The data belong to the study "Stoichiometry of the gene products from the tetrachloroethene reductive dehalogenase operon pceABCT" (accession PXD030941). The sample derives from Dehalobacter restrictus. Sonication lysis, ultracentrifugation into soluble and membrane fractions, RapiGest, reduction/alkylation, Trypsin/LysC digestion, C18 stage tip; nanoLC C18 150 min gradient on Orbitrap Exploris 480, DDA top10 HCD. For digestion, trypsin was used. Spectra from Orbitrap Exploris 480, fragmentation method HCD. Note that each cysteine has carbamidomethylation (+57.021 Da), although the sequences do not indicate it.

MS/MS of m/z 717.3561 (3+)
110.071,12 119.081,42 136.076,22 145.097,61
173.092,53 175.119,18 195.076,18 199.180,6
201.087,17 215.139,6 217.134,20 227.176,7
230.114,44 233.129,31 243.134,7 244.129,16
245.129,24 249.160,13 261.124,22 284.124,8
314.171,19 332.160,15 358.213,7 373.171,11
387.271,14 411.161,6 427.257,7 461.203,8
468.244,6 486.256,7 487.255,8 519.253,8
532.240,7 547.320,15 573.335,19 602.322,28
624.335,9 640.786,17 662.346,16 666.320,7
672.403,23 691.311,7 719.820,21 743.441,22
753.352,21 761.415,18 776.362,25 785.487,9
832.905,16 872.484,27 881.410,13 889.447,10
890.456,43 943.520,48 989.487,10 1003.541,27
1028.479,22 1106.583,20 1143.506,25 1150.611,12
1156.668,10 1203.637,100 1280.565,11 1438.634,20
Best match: TAAELLIGTHDFQSFTNER (prob. 0.99)
Formula: C94H144N26O32
Calculated monoisotopic mass: 2149.0440 Da
Precursor mass error: +1.1 ppm
Backbone bonds with an ion: 15 of 18
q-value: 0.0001
Protein match: tRNA pseudouridine synthase A (truA, A0A857DMH0)
Location: 138-156
Taxon: Dehalobacter restrictus
Measured neutral mass: 2149.046 Da
Fragment ions: a2 at 145.10, b2 at 173.09, y13^2 at 776.36, y9 at 1143.51, y8 at 1028.48, y12^2 at 719.82, y6 at 753.35, y12 at 1438.63, int. AEL at 314.17, y1 at 175.12, y10^2 at 640.79, b3 at 244.13, y14^2 at 832.91, y7 at 881.41, immonium H at 110.07, y10 at 1280.57, b4 at 373.17, y15^2 at 889.45, y17^2 at 989.49, y4 at 519.25, int. AELL at 427.26, y11^2 at 691.31, b5 at 486.26, y5 at 666.32, b5-H2O at 468.24, int. GTHD at 411.16
Probably co-isolated: DAPFIEVDGTTLR (2+, m/z 717.37): b3 at 284.12, y5 at 547.32, y6 at 662.35, y7 at 761.42, y8 at 890.46, y9 at 1003.54, y10 at 1150.61